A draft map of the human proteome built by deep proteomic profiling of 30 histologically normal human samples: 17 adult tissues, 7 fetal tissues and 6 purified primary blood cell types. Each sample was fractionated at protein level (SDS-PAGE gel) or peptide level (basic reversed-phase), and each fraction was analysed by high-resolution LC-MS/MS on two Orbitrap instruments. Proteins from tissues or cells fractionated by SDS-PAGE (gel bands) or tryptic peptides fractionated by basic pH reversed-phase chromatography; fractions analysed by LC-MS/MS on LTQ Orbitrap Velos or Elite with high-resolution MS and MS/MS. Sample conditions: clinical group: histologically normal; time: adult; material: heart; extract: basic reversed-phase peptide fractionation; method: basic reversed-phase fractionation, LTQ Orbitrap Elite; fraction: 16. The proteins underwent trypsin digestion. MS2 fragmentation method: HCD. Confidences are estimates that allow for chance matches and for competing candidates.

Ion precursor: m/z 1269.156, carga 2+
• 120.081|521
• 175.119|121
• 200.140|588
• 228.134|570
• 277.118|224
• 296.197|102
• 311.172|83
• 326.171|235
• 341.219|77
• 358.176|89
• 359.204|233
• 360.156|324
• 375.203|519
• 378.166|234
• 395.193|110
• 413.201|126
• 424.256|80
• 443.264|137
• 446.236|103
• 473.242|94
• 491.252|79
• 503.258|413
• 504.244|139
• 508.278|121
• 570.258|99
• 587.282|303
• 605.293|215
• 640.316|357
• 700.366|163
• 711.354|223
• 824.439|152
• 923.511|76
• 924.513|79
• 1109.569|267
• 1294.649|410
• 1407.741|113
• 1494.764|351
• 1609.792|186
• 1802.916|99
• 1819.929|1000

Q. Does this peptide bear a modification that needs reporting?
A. No, there is none to report.

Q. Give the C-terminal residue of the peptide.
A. Arginine, symbol R.

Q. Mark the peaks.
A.
* 175.119 = y1
* 359.204 = y3
* 446.236 = y4
* 503.258 = y5
* 640.316 = y6
* 711.354 = y7
* 824.439 = y8
* 923.511 = y9
* 1109.569 = y11
* 1294.649 = y13
* 1407.741 = y14
* 1494.764 = y15
* 1609.792 = y16
* 1819.929 = y18
* 228.134 = b2
* 375.203 = b3
* 504.244 = b4
* 605.293 = b5
* 1802.916 = y18-NH3
* 358.176 = b3-NH3
* 587.282 = b5-H2O
* 700.366 = b6-H2O
* 200.140 = a2
* 277.118 = internal FE
* 326.171 = internal PLD
* 360.156 = internal FET-H2O
* 378.166 = internal FET
* 413.201 = internal PLDS
* 491.252 = internal LFET
* 120.081 = immonium F
* 924.513 = y9 isotope

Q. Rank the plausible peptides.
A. NLFETLPLDSIGQGEVLAHGSPSR
Probability correct: 99%

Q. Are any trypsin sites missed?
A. No.

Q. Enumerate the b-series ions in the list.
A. b2, b3, b4 and b5.

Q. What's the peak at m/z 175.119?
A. Ion y1 is the peak at m/z 175.119: the last residue (R), charge 1+.